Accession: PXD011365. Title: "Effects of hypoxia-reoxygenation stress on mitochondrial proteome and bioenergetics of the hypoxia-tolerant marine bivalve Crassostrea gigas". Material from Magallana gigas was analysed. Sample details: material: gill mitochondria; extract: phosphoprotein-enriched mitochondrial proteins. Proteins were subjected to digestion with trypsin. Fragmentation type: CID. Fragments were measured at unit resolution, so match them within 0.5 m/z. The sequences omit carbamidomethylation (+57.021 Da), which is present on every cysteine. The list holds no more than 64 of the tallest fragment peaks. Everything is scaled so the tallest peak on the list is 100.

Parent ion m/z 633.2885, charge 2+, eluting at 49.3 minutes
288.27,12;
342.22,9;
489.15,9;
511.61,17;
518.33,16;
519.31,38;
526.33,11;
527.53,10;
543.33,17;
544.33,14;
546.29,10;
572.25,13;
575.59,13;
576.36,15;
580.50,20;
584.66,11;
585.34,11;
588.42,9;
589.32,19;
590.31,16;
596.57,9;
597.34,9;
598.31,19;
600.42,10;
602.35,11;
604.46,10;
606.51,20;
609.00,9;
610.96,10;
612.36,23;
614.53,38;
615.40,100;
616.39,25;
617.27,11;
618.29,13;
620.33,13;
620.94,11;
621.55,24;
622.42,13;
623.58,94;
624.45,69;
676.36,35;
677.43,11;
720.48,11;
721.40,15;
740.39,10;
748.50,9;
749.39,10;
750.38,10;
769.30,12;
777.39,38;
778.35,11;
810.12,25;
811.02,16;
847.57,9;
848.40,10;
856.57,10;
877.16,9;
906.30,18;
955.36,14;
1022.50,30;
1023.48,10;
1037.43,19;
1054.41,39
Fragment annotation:
m/z 288.27: y2 +IR
m/z 518.33: y4 +DD
m/z 589.32: y5 +A
m/z 676.36: y6 +S
m/z 777.39: y7 +T
m/z 906.30: y8 +E
m/z 1037.43: y9 +M
m/z 519.31: y9^2
m/z 489.15: b4
m/z 342.22: b3-18
m/z 572.25: b5-18 or y5-17
m/z 677.43: y6 M+1
m/z 778.35: y7 M+1
Candidates, best first:
  EVMETSADDIR	near certain
Mods: none; Chemical formula: C50H84N14O22S; Monoisotopic mass: 1264.5605 Da; Backbone bonds with an ion: 7 of 10; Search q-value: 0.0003; Stretches of unproven order: E1-V2, I10-R11